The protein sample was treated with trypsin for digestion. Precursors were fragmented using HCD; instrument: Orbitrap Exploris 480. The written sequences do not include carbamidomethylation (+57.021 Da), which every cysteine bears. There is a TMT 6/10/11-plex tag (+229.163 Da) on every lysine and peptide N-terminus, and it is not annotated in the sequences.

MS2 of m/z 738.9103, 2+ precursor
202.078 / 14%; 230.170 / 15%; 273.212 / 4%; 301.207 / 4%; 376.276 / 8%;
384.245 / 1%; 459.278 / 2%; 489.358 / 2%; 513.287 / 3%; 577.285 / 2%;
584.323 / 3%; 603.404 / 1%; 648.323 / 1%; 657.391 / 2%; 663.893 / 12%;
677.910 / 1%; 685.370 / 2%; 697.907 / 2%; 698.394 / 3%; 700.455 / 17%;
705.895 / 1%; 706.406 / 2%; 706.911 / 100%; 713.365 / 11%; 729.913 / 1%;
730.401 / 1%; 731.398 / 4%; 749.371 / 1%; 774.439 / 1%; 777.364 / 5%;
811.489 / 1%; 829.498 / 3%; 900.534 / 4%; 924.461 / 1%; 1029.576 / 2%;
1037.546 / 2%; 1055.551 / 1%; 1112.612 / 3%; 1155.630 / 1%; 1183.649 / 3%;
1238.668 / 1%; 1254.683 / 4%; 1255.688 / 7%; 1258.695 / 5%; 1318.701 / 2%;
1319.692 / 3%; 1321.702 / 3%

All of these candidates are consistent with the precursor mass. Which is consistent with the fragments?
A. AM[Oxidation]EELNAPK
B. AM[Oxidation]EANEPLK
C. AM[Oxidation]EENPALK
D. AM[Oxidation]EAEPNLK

Answer: D (AM[Oxidation]EAEPNLK). How many b and y ions does each candidate match? 5 for A, 8 for B, 6 for C and 11 for D.

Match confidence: very strong, 99%
Peak identities: 230.170 (intact tag); 273.212 (a1); 301.207 (b1); 376.276 (y1); 384.245 (b2-64); 489.358 (y2); 513.287 (b3-64); 577.285 (b3); 584.323 (b4-64); 603.404 (y3); 648.323 (b4); 700.455 (y4); 706.911 (prec-64^2); 713.365 (b5-64); 730.401 (prec-17^2); 749.371 (a5); 777.364 (b5); 811.489 (y5-18); 829.498 (y5); 900.534 (y6); 924.461 (b7-64); 1029.576 (y7); 1037.546 (b8-64); 1112.612 (y8-64)